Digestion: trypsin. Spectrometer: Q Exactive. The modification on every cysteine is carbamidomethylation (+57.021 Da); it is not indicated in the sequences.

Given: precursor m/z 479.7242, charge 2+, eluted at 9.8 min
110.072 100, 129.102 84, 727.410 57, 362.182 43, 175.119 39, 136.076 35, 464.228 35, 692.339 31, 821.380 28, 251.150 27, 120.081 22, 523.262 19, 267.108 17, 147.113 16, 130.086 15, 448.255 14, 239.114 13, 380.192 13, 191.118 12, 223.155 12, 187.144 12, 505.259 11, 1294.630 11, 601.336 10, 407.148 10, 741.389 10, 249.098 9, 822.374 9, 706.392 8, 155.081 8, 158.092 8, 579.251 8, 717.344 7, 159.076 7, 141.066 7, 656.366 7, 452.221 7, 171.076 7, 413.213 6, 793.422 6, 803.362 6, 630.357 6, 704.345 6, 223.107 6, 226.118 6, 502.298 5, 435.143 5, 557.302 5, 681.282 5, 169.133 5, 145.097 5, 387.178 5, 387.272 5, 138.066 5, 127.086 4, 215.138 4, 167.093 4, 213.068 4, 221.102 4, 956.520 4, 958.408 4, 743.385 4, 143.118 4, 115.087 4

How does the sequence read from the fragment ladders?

Neutral mass 957.434 Da (precursor m/z 479.7242, 2+).

y ions: C-terminus first, starting mass water plus a proton (19.018):
y1 175.119: +156.101 = R
y 464.228: +289.109 = a gap, left open
y 579.251: +115.023 = D
y 692.339: +113.088 = L/I
y 821.380: +129.041 = E
From: last y ion; to: whole peptide (MH+); difference: 137.06 = H

b ladder as read from the N-terminus, with a proton (1.007) as the base:
b2 267.108: +266.101 = tentatively E + H, order unknown
b3 380.192: +113.084 = L/I

Reading, N- to C-terminus: HELD(289.109 Da)R (unresolved stretches are given as masses). Read L as L or I.

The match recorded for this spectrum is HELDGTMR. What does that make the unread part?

289.109 = GTM (calculated 289.110)
Total: 957.434 Da calculated, 957.434 Da from the precursor.

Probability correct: 0.99
Fragment ions:
110.072  imm(H)
158.092  y1-NH3+
175.119  y1+
239.114  a2+
249.098  b2-H2O+
267.108  b2+
362.182  b3-H2O+
380.192  b3+
464.228  y4+
579.251  y5+
692.339  y6+
803.362  y7-H2O+
821.380  y7+